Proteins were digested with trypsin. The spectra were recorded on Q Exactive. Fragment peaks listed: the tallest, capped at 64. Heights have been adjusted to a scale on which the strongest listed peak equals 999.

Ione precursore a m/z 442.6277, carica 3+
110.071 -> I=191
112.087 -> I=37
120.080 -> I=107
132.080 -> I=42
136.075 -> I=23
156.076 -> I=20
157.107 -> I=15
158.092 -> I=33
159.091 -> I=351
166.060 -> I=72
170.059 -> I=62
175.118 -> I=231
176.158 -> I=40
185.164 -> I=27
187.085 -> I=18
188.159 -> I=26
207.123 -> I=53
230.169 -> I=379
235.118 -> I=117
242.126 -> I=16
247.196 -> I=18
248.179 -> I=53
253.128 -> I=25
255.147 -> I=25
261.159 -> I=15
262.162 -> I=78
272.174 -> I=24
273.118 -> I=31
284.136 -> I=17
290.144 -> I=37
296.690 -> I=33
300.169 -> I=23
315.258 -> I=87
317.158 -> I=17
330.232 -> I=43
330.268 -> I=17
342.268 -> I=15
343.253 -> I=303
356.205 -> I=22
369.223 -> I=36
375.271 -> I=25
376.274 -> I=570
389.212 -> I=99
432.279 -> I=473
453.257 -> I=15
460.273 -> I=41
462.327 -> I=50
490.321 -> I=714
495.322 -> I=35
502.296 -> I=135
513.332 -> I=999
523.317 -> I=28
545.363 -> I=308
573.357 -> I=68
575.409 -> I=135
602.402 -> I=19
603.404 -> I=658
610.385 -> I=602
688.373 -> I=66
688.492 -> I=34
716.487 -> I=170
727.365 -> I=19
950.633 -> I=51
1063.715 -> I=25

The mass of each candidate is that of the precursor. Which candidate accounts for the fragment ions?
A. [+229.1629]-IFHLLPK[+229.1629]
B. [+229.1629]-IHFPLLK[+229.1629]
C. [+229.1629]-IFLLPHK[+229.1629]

[+229.1629]-IFLLPHK[+229.1629], candidate C. Per candidate, the matched b and y ions number 3 for A, 2 for B and 7 for C.

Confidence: very likely
Ion assignments: 110.071 = imm H | 120.080 = imm F | 207.123 = internal PH-CO | 230.169 = intact tag | 235.118 = internal PH | 261.159 = internal FL | 315.258 = a1 | 343.253 = b1 | 376.274 = y1 | 462.327 = a2 | 490.321 = b2 | 495.322 = y2-H2O | 513.332 = y2 | 575.409 = a3 | 603.404 = b3 | 610.385 = y3 | 688.492 = a4 | 716.487 = b4